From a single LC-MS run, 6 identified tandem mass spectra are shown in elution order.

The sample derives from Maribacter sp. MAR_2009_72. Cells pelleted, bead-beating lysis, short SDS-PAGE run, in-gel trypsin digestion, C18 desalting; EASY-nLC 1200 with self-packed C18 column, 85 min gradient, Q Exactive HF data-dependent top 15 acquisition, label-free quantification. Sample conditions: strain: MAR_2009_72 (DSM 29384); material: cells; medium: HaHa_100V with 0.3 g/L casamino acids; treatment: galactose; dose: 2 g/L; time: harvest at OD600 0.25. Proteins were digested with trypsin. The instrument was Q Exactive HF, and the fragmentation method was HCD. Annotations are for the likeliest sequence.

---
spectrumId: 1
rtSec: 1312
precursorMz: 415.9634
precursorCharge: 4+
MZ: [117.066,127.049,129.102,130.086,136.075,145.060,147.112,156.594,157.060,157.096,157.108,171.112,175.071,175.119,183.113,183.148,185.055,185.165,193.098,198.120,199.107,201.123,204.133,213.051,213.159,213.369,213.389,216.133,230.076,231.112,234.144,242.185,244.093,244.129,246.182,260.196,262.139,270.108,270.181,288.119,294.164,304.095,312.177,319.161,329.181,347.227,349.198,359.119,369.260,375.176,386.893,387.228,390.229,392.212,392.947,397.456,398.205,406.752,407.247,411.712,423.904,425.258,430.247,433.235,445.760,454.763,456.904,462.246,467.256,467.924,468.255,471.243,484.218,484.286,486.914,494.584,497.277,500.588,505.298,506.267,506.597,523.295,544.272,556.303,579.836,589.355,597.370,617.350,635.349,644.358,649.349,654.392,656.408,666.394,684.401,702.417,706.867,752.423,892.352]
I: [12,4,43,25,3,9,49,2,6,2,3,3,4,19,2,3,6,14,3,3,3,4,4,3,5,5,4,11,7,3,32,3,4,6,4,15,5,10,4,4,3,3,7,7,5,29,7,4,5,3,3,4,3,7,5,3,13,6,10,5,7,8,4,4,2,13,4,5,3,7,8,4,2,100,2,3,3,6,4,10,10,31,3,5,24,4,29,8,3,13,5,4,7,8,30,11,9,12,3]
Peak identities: a2 = 117.07 | b2-18 = 127.05 | b2 = 145.06 | y2^2+ = 156.59 | y1-18 = 157.11 | y1 = 175.12 | y2-18 = 294.16 | y2 = 312.18 | y8^3+ = 349.20 | internal-DNE = 359.12 | y9^3+ = 386.89 | y9^3+ 13C = 387.23 | y3-18 = 407.25 | parent-17^4+ = 411.71 | y3 = 425.26 | y7^2+ = 454.76 | y11^3+ = 467.92 | y11^3+ 13C = 468.26 | y12^3+ = 506.27 | y12^3+ 13C = 506.60 | y8^2+ = 523.30 | b10-18^2+ = 544.27 | y4 = 556.30 | y9^2+ = 579.84 | y10-18^2+ = 635.35 | y10^2+ = 644.36 | y6 = 752.42
Peptide call: GSDNELHRPVMIHR (secure, 99%)
Mods: none
Chemical formula: C69H113N25O21S
Error: -1.1 ppm

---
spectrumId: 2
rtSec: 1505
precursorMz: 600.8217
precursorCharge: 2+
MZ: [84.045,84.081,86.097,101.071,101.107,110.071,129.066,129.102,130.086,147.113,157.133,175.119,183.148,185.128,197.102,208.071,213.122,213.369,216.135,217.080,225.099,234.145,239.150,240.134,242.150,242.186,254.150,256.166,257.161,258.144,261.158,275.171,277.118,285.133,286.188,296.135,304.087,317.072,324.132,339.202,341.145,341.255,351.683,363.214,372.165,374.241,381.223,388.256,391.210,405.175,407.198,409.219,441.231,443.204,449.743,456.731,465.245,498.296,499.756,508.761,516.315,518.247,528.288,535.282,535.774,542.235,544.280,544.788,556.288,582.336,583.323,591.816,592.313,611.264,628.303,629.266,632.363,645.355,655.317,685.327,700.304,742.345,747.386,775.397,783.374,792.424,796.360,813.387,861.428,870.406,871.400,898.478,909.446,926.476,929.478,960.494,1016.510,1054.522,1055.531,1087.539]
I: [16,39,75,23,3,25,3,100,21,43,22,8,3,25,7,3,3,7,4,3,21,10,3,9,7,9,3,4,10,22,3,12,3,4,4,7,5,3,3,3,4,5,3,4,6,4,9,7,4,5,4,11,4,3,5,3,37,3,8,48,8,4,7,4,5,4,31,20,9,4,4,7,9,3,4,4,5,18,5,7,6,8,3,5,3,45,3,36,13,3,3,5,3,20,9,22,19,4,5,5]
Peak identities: Imm-E-18 = 84.05 | Imm-K-17 = 84.08 | Imm-L/I = 86.10 | Imm-Q = 101.07 | Imm-K = 101.11 | Imm-H = 110.07 | y1-18 = 129.10 | y1-17 = 130.09 | y1 = 147.11 | a2 = 157.13 | b2 = 185.13 | internal-SH-28 = 197.10 | internal-SH = 225.10 | internal-QL = 242.15 | b3-18 = 254.15 | y2-18 = 257.16 | y2-17 = 258.14 | y2 = 275.17 | internal-FE = 277.12 | internal-HF = 285.13 | internal-ASH = 296.14 | internal-SHF = 372.17 | a4 = 381.22 | y3 = 388.26 | b4-18 = 391.21 | internal-FEQ = 405.18 | b7^2+ = 407.20 | b4 = 409.22 | internal-ASHF = 443.20 | y7-17^2+ = 456.73 | y7^2+ = 465.25 | y8-18^2+ = 499.76 | y8^2+ = 508.76 | y4 = 516.32 | a5 = 528.29 | internal-HFEQ = 542.24 | y9^2+ = 544.28 | b5 = 556.29 | parent-18^2+ = 591.82 | parent-17^2+ = 592.31 | y5 = 645.36 | b6 = 685.33 | y6-17 = 775.40 | y6 = 792.42 | b7-17 = 796.36 | b7 = 813.39 | a8 = 898.48 | b8-17 = 909.45 | b8 = 926.48 | y7 = 929.48 | y8 = 1016.51 | b9 = 1054.52 | b9 13C = 1055.53 | y9 = 1087.54
Peptide call: IASHFEQLQK (secure, 99%)
Mods: none
Chemical formula: C54H85N15O16
Error: -0.9 ppm

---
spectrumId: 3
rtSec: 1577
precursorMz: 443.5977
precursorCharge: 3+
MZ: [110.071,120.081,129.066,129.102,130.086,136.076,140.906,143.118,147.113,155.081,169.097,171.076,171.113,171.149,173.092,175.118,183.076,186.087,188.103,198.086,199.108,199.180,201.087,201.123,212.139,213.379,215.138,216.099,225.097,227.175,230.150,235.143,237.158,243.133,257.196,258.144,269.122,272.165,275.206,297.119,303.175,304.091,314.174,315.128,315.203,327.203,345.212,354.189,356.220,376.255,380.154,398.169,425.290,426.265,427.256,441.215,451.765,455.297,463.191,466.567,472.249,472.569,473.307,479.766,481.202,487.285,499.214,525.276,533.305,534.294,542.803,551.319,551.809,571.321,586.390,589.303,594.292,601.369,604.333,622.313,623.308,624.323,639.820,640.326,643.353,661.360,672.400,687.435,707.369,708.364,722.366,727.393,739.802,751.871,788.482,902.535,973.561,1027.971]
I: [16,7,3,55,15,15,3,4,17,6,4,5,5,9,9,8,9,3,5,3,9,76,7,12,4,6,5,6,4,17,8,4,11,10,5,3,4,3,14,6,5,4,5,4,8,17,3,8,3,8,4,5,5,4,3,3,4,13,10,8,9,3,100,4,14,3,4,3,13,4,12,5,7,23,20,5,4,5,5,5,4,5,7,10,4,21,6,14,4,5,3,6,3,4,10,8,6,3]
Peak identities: y1-18 = 129.10 | y1-17 = 130.09 | y1 = 147.11 | internal-PT-28 = 171.11 | internal-EA-28 = 173.09 | internal-EA-18 = 183.08 | internal-AN = 186.09 | internal-NT-28 = 188.10 | internal-NT-18 = 198.09 | internal-PT = 199.11 | a2 = 199.18 | internal-EA = 201.09 | internal-TK-18 = 212.14 | internal-TI = 215.14 | internal-NT = 216.10 | b2 = 227.18 | internal-TK = 230.15 | y4^2+ = 237.16 | internal-IE = 243.13 | y2-18 = 257.20 | y2 = 275.21 | internal-EAN-18 = 297.12 | internal-EAN = 315.13 | internal-PTK = 327.20 | b3 = 356.22 | y3 = 376.26 | b4 = 427.26 | y8^2+ = 451.77 | y4-18 = 455.30 | y4 = 473.31 | y9^2+ = 487.29 | y10-18^2+ = 542.80 | y10^2+ = 551.81 | y5 = 586.39 | y6 = 687.44 | y7 = 788.48 | y8 = 902.54 | y9 = 973.56
Peptide call: LIEANTTIPTKK (secure, 99%)
Mods: none
Chemical formula: C59H105N15O19
Error: +0.1 ppm
Likely also present: TRDVVVGAGSTLR (3+, m/z 444.25): y1 = 175.12 | b4 = 472.25 | y5 = 533.31 | b5 = 571.32 | y7 = 661.36

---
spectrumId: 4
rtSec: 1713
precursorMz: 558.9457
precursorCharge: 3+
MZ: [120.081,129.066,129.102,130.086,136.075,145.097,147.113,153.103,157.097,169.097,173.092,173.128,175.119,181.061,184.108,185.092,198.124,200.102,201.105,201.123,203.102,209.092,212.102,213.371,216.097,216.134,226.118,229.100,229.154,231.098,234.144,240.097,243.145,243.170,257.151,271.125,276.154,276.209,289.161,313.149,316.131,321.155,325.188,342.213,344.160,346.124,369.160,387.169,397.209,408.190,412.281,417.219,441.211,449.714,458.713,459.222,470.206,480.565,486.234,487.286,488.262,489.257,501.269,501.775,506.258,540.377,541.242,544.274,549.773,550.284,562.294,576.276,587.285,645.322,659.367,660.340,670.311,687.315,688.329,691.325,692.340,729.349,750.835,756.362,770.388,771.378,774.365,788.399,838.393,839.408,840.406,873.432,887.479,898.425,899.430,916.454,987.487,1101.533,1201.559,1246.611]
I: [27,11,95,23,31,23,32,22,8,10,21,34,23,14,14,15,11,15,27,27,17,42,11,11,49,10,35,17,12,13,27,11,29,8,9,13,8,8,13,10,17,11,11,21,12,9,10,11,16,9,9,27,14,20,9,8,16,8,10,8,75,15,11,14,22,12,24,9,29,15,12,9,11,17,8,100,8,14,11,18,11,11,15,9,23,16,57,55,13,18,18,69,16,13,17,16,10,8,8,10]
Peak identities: a2 = 173.13 | y1 = 175.12 | b2 = 201.12 | y2 = 289.16 | internal-SPM = 316.13 | internal-PMSA = 387.17 | y3 = 417.22 | y4 = 488.26 | b6 = 587.29 | y6 = 660.34 | b7 = 688.33 | y14-17^2+ = 729.35 | y7-18 = 770.39 | y7-17 = 771.38 | y7 = 788.40 | y8-17 = 899.43 | y8 = 916.45 | y9 = 987.49 | y12 = 1246.61
Peptide call: ISPMSATAQQTAAQNR (secure, 99%)
Mods: none
Chemical formula: C67H115N23O25S
Error: -0.1 ppm
From protein: Uncharacterized protein (CJ263_10870, A0A223V5U0)

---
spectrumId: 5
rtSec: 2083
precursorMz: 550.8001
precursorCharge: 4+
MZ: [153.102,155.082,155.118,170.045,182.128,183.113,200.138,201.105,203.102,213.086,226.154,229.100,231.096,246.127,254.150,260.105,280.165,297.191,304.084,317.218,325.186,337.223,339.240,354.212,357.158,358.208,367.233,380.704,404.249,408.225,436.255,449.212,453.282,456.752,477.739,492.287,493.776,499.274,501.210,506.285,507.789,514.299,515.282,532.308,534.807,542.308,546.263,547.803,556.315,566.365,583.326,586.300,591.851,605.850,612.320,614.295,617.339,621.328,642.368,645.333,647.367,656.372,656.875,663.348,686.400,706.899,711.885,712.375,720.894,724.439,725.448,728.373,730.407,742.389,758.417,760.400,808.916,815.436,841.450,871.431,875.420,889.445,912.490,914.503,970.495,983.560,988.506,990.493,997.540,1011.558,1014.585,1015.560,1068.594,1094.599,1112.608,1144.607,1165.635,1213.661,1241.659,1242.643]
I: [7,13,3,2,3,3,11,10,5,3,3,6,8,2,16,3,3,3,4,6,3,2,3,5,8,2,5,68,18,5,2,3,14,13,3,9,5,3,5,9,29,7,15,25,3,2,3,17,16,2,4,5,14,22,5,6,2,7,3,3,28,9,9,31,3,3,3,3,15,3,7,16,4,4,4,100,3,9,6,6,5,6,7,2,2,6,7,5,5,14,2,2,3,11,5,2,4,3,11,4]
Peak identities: internal-PG = 155.08 | b2-18 = 182.13 | b2-17 = 183.11 | b2 = 200.14 | internal-PM-28 = 201.11 | internal-TE-28 = 203.10 | internal-TE-18 = 213.09 | internal-PM = 229.10 | internal-TE = 231.10 | internal-PGV = 254.15 | internal-MQ = 260.11 | b3-17 = 280.17 | b3 = 297.19 | y3 = 317.22 | internal-APGV = 325.19 | b4 = 354.21 | internal-PMQ = 357.16 | internal-PGVI = 367.23 | y7^2+ = 380.70 | y4 = 404.25 | b5-17 = 436.26 | internal-YRE = 449.21 | b5 = 453.28 | b9-17^2+ = 499.27 | internal-PMQSG = 501.21 | b9^2+ = 507.79 | y5-18 = 514.30 | y5-17 = 515.28 | y5 = 532.31 | internal-YREP = 546.26 | b10-17^2+ = 547.80 | b10^2+ = 556.32 | b6 = 566.37 | b11^2+ = 605.85 | internal-PMQSGI = 614.30 | y6-18 = 645.33 | b12-18^2+ = 647.37 | b12^2+ = 656.37 | b12^2+ 13C = 656.88 | y6 = 663.35 | internal-PGVIYR = 686.40 | b13-18^2+ = 711.89 | b13-17^2+ = 712.38 | b13^2+ = 720.89 | y7-18 = 742.39 | y7 = 760.40 | y8-18 = 871.43 | y8 = 889.45 | y9 = 990.49 | b9-17 = 997.54 | b10-17 = 1094.60
Peptide call: KAPGVIYREPVTEPMQSGIK (secure, 99%)
Mods: none
Chemical formula: C98H162N26O29S
Error: -0.4 ppm

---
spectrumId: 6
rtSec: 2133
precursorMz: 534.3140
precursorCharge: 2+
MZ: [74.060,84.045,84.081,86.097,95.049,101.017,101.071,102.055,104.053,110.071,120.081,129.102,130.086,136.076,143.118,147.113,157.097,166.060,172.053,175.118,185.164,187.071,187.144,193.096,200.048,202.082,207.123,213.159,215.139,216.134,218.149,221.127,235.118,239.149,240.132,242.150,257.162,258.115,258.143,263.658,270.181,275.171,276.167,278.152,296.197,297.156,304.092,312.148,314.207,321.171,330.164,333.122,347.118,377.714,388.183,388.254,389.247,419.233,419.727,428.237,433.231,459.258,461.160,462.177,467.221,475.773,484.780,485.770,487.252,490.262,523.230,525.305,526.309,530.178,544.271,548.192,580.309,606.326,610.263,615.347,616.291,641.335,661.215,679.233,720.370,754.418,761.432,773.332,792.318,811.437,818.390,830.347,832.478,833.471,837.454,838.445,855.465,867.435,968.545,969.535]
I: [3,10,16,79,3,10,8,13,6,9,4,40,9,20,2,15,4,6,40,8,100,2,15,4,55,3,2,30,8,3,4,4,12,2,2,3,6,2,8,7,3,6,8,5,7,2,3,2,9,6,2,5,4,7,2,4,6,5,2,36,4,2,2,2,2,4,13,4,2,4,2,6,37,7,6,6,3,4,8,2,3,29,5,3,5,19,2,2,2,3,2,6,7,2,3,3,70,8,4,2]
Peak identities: Imm-T = 74.06 | Imm-L/I = 86.10 | Imm-H = 110.07 | y1 = 175.12 | a2 = 185.16 | internal-IT-28 = 187.14 | b2 = 213.16 | internal-IT = 215.14 | y4^2+ = 263.66 | y2 = 276.17 | b3-18 = 296.20 | b3 = 314.21 | y5^2+ = 321.17 | internal-TLD = 330.16 | y6^2+ = 377.71 | y3 = 389.25 | y7-18^2+ = 419.23 | y7-17^2+ = 419.73 | y7^2+ = 428.24 | internal-TLDH = 467.22 | y8-18^2+ = 475.77 | y8^2+ = 484.78 | parent-18^2+ = 525.31 | y4 = 526.31 | y5 = 641.34 | y6 = 754.42 | y7-18 = 837.45 | y7-17 = 838.45 | y7 = 855.47 | y8 = 968.55
Peptide call: VITLDHITR (secure, 99%)
Mods: none
Chemical formula: C47H82N14O14
Error: -0.0 ppm
Likely also present: GVSKGDVEGYSNMMK (3+, m/z 534.58): y1 = 147.11 | b2 = 157.10 | y2 = 278.15 | b6 = 544.27 | y5 = 610.26 | y6 = 773.33 | y7 = 830.35